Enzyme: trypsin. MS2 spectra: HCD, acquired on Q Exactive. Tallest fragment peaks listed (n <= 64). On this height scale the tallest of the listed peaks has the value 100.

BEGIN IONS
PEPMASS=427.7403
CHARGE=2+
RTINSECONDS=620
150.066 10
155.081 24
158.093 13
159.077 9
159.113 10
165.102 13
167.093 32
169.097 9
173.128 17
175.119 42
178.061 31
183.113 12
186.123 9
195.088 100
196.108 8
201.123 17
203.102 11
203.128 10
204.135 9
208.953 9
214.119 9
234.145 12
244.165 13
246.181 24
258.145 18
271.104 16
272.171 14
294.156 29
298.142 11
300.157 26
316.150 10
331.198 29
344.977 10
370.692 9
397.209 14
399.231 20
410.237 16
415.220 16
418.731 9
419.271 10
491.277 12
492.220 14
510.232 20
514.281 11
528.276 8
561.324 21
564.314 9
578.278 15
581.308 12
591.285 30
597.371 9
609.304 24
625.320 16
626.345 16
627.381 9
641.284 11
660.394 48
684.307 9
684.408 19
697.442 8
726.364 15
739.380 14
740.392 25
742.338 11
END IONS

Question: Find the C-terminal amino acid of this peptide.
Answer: K (lysine).

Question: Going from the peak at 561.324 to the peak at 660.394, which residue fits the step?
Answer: The residue matching the gap of 99.070 is valine (V), residue mass 99.068.

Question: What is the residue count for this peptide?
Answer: The peptide is 8 residues long.

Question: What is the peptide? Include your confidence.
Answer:
1) GHVESVVK | 99%

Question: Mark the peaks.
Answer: 195.09 is b2, 660.39 is y6, 167.09 is a2, 591.29 is b6-18, 294.16 is b3, 246.18 is y2, 609.30 is b6, 561.32 is y5, 399.23 is y7(2+), 510.23 is b5, 415.22 is int(VESV), 492.22 is b5-18, 581.31 is a6, 298.14 is int(VES-18), 316.15 is int(VES), 418.73 is precursor-18(2+)

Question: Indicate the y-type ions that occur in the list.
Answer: y2, y5, y6 and y7.

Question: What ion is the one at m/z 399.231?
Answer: Ion: y7(2+). m/z: 399.231. Corresponds to the last 7 residues (HVESVVK), charge 2+.

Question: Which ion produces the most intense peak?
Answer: Peak m/z 195.088 -> b2: the first 2 residues (GH), charge 1+.